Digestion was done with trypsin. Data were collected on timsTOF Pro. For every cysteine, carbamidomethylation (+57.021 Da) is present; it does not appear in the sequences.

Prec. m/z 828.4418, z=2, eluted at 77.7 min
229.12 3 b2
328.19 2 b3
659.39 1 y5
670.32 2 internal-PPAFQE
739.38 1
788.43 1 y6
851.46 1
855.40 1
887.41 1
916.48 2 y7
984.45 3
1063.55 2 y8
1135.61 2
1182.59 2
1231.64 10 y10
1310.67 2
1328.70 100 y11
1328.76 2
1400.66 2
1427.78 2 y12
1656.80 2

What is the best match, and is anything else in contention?
VEVPPAFQEWQVVK [very high]

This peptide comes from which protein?
LOW QUALITY PROTEIN: plasma protease C1 inhibitor-like (LOC113107152, A0A6P6PUI7, Carassius auratus), residues 120 to 133 (other genes whose proteins hold it: 1).